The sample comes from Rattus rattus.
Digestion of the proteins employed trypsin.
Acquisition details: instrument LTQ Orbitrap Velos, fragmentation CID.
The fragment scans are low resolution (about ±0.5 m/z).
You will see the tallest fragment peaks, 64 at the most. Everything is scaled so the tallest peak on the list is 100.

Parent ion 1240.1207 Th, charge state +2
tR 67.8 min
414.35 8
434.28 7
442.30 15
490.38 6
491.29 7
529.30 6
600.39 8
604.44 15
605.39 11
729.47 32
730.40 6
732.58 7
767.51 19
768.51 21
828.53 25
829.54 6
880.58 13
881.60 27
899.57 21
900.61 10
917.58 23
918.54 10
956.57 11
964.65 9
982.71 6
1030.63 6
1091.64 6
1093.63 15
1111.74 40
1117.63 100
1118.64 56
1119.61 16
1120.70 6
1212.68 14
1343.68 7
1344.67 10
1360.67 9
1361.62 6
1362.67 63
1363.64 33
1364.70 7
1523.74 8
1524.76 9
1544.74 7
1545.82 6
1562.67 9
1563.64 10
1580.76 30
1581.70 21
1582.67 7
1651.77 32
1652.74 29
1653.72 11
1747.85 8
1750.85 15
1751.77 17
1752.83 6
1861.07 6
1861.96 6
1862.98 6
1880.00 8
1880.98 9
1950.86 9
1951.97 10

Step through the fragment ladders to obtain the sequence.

The neutral mass is 2478.227 Da for the 2+ precursor at m/z 1240.1207.

y ions read from the C-terminal end; the starting point is water plus a proton (19.018):
y ion 490.38: +471.36 = a gap, not read here
y ion 732.58: +242.20 = a gap that could be E + L/I, or N + Q
y ion 917.58: +185.00 = a gap that could be A + N, or G + Q
y ion 1030.63: +113.05 = L/I
y ion 1117.63: +87.00 = S
y ion 1360.67: +243.04 = a gap that could be D + Q, or E + N, or G + W, or R + S
y ion 1523.74: +163.07 = Y
y ion 1580.76: +57.02 = G
y ion 1651.77: +71.01 = A
y ion 1750.85: +99.08 = V
y ion 1880.00: +129.15 = E
y ion 1950.86: +70.86 = A
Whole peptide (MH+) minus the last y ion: 528.37 = a gap that could be H + S, after taking off the terminal +304.21

From the N-terminus, the b series, with one proton (1.007) as its origin:
b1 442.30: +441.29 = H with the terminal +304.21
b2 529.30: +87.00 = S
b3 600.39: +71.09 = A
b4 729.47: +129.08 = E
b5 828.53: +99.06 = V
b6 899.57: +71.04 = A
b7 956.57: +57.00 = G
b8 1119.61: +163.04 = Y
b10 1362.67: +243.06 = a gap that could be D + Q, or E + N, or G + W, or R + S
b12 1562.67: +200.00 = a gap that could be A + E, or L/I + S, or T + V
b14 1747.85: +185.18 = a gap that could be A + N, or G + Q
b15 1861.07: +113.22 = L/I

The complement of y 490.38 lies 128.79 from b 1861.07: E

These singly charged ions give only part of the sequence: (+304.21)-HSAEVAGY[gap 243.06]SL[gap 185.18]LE[gap 471.36]. I and L are not distinguished.

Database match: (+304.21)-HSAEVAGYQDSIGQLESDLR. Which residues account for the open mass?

The gap of 243.06 is QD, calculated 243.086.
The gap of 185.18 is GQ, calculated 185.080.
The gap of 471.36 is SDLR, calculated 471.244.
Its calculated mass is 2478.229 Da, and the precursor gives 2478.227.

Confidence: 99%
Ion assignments:
| m/z | ion |
|---|---|
| 414.35 | a1 |
| 442.30 | b1 |
| 490.38 | y4 |
| 529.30 | b2 |
| 600.39 | b3 |
| 729.47 | b4 |
| 730.40 | b4 isotope |
| 732.58 | y6 |
| 828.53 | b5 |
| 829.54 | b5 isotope |
| 881.60 | b6-H2O |
| 899.57 | b6 |
| 900.61 | b6 isotope |
| 917.58 | y8 |
| 918.54 | y8 isotope |
| 956.57 | b7 |
| 1030.63 | y9 |
| 1091.64 | a8 |
| 1117.63 | y10 |
| 1118.64 | y10 isotope |
| 1119.61 | b8 |
| 1120.70 | b8 isotope |
| 1343.68 | y12-NH3 |
| 1344.67 | b10-H2O |
| 1360.67 | y12 |
| 1361.62 | y12 isotope |
| 1362.67 | b10 |
| 1363.64 | b10 isotope |
| 1523.74 | y13 |
| 1524.76 | y13 isotope |
| 1544.74 | b12-H2O |
| 1562.67 | b12 |
| 1580.76 | y14 |
| 1581.70 | y14 isotope |
| 1651.77 | y15 |
| 1652.74 | y15 isotope |
| 1747.85 | b14 |
| 1750.85 | y16 |
| 1751.77 | y16 isotope |
| 1861.07 | b15 |
| 1880.00 | y17 |
| 1880.98 | y17 isotope |
| 1950.86 | y18 |
| 1951.97 | y18 isotope |